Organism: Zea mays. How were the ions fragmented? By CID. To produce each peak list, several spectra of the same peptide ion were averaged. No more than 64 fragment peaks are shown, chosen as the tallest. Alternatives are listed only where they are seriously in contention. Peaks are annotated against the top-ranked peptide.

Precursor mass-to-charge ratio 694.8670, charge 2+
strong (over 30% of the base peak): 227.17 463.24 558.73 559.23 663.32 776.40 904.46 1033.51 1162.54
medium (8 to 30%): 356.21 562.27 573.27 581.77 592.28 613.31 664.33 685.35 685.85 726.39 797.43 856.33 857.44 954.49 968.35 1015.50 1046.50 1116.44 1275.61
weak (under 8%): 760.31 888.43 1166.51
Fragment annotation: {"463.24": "y4", "592.28": "y5", "663.32": "y6", "776.40": "y7", "904.46": "y8", "1033.51": "y9", "1162.54": "y10", "581.77": "y10^2", "1275.61": "y11", "227.17": "b2", "356.21": "b3", "613.31": "b5", "726.39": "b6", "797.43": "b7", "1015.50": "y9-18", "573.27": "y10-17^2", "685.85": "p-18^2", "664.33": "y6+i"}
Candidate sequences:
- ILEEQLAETQSK, 0.99
Modifications: none
Calculated mass: 1387.7195 Da
Share of listed intensity explained: 72%
Bond coverage: 8 of 11
Order not fixed by the main ion series: T9-K12